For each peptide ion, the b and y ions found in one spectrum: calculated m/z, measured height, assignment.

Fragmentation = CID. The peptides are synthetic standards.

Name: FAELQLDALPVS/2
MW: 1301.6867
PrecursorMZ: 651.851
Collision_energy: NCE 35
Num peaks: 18
219.113 6 b2
302.171 51 y3
348.155 3 b3
415.255 19 y4
461.239 3 b4
486.292 9 y5
589.298 13 b5
601.319 27 y6
702.382 34 b6
714.403 12 y7
817.409 6 b7
842.462 6 y8
888.446 24 b8
955.546 3 y9
1001.530 100 b9
1084.589 31 y10
1098.583 3 b10
1197.651 3 b11

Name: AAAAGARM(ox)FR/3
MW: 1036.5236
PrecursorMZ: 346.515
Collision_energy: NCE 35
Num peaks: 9
143.081 7 b2
214.119 1 b3
285.156 1 b4
377.195 7 y6++
412.713 9 y7++
413.214 3 b6
432.213 3 b9++
448.232 100 y8++
483.751 7 y9++

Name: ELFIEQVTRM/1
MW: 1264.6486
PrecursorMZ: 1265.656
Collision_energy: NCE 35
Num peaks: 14
390.202 6 b3
407.207 2 y3
503.286 10 b4
506.276 3 y4
632.329 4 b5
634.334 62 y5
760.388 6 b6
763.377 4 y6
859.456 12 b7
876.461 6 y7
960.504 4 b8
1023.529 14 y8
1116.605 100 b9
1136.613 91 y9

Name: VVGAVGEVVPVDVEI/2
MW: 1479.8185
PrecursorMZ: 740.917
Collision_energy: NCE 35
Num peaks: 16
261.145 4 y2
327.203 2 b4
360.213 1 y3
426.271 3 b5
475.240 2 y4
612.335 5 b7
671.361 91 y6
711.404 19 b8
770.429 13 y7
810.472 100 b9
869.498 7 y8
1006.593 11 b11
1055.562 2 y10
1121.620 11 b12
1220.688 28 b13
1349.731 4 b14

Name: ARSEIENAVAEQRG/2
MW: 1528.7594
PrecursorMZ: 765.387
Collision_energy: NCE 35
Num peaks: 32
228.146 1 b2
315.178 3 b3
360.199 56 y3
400.698 1 b7++
436.217 1 b8++
444.220 18 b4
485.751 3 b9++
487.239 2 y9++
489.242 10 y4
543.781 7 y10++
557.304 9 b5
560.279 25 y5
585.791 2 b11++
608.302 4 y11++
649.820 3 b12++
651.818 5 y12++
659.347 19 y6
686.347 40 b6
727.871 37 b13++
729.868 13 y13++
730.384 26 y7
800.390 10 b7
844.427 45 y8
871.427 20 b8
970.495 40 b9
973.470 27 y9
1041.532 28 b10
1086.554 33 y10
1170.575 100 b11
1215.596 6 y11
1298.634 8 b12
1302.628 29 y12

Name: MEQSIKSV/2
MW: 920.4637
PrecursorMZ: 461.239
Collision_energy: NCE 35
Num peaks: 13
205.118 59 y2
267.168 1 y5++
331.198 1 y6++
333.213 76 y3
359.184 7 b6++
389.149 15 b3
395.719 3 y7++
402.700 82 b7++
446.297 30 y4
476.181 18 b4
589.265 100 b5
717.360 52 b6
804.392 33 b7

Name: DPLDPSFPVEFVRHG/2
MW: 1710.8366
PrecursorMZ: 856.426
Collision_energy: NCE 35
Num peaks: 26
326.171 6 b3
369.199 3 y3
441.198 16 b4
468.268 1 y4
470.754 1 y8++
544.288 3 y9++
587.804 1 y10++
615.336 5 y5
625.283 1 b6
636.330 66 y11++
693.844 10 y12++
744.379 5 y6
750.386 6 y13++
772.351 8 b7
798.912 100 y14++
818.910 10 b14++
843.447 2 y7
940.500 28 y8
968.472 1 b9
1087.568 4 y9
1097.515 2 b10
1174.600 2 y10
1271.653 42 y11
1343.652 2 b12
1386.680 3 y12
1499.764 1 y13

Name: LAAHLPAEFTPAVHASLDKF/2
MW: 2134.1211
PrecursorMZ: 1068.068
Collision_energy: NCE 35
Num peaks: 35
393.224 10 b4
409.208 1 y3
506.309 32 b5
603.361 1 b6
609.324 4 y5
674.398 3 b7
680.361 4 y6
763.909 2 b15++
803.441 6 b8
807.425 1 b16++
815.417 3 y15++
817.420 13 y7
863.967 2 b17++
871.959 8 y16++
916.489 3 y8
921.481 16 b18++
940.489 9 y17++
950.509 6 b9
976.007 14 y18++
985.528 18 b19++
987.526 3 y9
1011.526 2 y19++
1051.557 9 b10
1084.579 14 y10
1185.626 6 y11
1219.647 4 b12
1318.715 12 b13
1332.695 12 y12
1455.774 6 b14
1461.737 3 y13
1526.811 5 b15
1613.844 2 b16
1629.827 100 y15
1742.911 6 y16
1841.954 4 b18

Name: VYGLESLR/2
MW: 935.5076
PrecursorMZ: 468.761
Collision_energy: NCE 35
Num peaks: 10
263.139 26 b2
320.160 7 b3
375.235 7 y3
419.227 8 y7++
433.245 7 b4
504.278 20 y4
562.287 3 b5
617.362 5 y5
674.383 100 y6
837.446 7 y7